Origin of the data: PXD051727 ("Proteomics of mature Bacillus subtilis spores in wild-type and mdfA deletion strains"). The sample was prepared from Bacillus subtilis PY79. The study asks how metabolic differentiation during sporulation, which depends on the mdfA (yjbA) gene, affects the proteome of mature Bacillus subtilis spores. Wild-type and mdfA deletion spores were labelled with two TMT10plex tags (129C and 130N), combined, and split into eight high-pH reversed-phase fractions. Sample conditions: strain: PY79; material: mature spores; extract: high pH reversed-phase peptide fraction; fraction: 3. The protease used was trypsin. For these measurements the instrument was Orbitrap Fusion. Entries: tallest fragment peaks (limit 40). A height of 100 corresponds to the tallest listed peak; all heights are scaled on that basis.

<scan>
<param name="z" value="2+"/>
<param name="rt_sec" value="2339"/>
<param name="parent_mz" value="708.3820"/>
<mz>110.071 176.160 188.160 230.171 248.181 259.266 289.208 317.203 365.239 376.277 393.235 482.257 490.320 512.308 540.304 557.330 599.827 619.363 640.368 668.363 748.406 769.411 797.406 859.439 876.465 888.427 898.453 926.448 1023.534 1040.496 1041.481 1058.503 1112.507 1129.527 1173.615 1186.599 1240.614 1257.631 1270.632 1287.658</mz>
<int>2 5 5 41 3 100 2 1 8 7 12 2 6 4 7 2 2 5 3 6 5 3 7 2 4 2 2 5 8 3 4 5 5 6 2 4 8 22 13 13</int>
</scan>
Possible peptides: {"[TMT6plex]-YFQEENK[TMT6plex]": "firm"}
Modifications: a TMT 6/10/11-plex tag on the N-terminus and a TMT 6/10/11-plex tag on K7
Molecular formula: C59[13C]8H100N12[15N]2O19
Theoretical neutral mass: 1414.7498 Da
Bonds covered: 6 of 6
From protein: Inosine-5'-monophosphate dehydrogenase (guaB, P21879)
Residues: 405-411
Observed mass: 1414.749 Da
Peak annotations: [(230.171, "cleaved tag"), (365.239, "a1"), (376.277, "y1"), (393.235, "b1"), (490.320, "y2"), (512.308, "a2"), (540.304, "b2"), (619.363, "y3"), (640.368, "a3"), (668.363, "b3"), (748.406, "y4"), (769.411, "a4"), (797.406, "b4"), (859.439, "y5-NH3"), (876.465, "y5"), (898.453, "a5"), (926.448, "b5"), (1023.534, "y6"), (1040.496, "b6")]